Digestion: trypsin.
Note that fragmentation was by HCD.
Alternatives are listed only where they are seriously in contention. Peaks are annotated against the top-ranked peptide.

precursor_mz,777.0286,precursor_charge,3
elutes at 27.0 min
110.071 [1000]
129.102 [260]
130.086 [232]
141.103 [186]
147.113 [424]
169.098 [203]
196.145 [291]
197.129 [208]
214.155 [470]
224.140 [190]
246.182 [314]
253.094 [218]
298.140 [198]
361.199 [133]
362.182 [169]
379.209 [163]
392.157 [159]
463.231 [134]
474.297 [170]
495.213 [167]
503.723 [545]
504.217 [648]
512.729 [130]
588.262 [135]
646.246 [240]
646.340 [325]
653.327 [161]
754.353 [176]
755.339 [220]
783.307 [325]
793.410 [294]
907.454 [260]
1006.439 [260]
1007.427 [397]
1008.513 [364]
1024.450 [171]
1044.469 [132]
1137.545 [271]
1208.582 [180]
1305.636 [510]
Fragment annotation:
* 147.113 = y1+ +K
* 246.182 = y2+ +V
* 474.297 = y4+ +EV
* 646.340 = y6+ +GD
* 793.410 = y7+ +F
* 907.454 = y8+ +N
* 1137.545 = y10+ +ET
* 1208.582 = y11+ +A
* 1305.636 = y12+ +P
* 653.327 = y12++
* 1044.469 = y18++
* 379.209 = b3+ +QIH
* 1024.450 = b8+
* 512.729 = b8++
* 129.102 = y1-H2O+
* 130.086 = y1-NH3+
* 224.140 = b2-H2O+
* 361.199 = b3-H2O+
* 362.182 = b3-NH3+
* 463.231 = b4-NH3+
* 754.353 = b6-H2O+
* 755.339 = b6-NH3+
* 1006.439 = b8-H2O+
* 1007.427 = b8-NH3+
* 503.723 = b8-H2O++
* 504.217 = b8-NH3++
* 588.262 = b10-NH3++
* 214.155 = a2+
* 141.103 = internal-PA-CO
* 169.098 = internal-PA
* 253.094 = internal-HD
* 298.140 = internal-PAE
* 110.071 = Imm-H
Putative peptide: QIHTYEHDPAETNFGDEVVK 99%
Modifications: none | Formula: C102H149N27O36 | Calculated monoisotopic mass: 2328.0659 Da | Precursor error: -0.8 ppm | Bond coverage: 11 of 19 | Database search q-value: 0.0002 | Measured neutral mass: 2328.064 Da | Specificity: one end was not made by the enzyme | Residues the ladder does not order: Q1-I2, T4-D8, E11-T12, G15-D16, E17-V18